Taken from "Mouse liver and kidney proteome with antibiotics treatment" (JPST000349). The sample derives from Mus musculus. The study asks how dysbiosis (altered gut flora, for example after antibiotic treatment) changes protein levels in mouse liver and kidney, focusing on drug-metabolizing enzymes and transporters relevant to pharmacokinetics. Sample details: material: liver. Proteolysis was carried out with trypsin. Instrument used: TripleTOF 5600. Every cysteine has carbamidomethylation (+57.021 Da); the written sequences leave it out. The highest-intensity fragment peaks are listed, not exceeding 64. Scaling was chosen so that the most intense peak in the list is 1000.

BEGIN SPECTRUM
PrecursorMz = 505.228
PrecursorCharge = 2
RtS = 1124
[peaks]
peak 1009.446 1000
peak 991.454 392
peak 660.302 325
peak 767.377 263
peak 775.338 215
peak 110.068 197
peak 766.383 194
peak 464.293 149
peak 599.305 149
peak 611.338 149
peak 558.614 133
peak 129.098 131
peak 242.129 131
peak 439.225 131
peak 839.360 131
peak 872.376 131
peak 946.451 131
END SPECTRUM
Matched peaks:
660.30,y5
775.34,y6
872.38,y7
1009.45,parent
Match: HPDWPSDR
Chance of being right: 90%
PTMs: none
Calculated monoisotopic mass: 1008.4413 Da
Share of listed intensity explained: 42%
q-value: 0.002
Protein: Hyaluronidase-2 (Hyal2, O35632)
Residues: 163-170
Measured neutral mass: 1008.441 Da
Order not shown by the fragments: W4-R8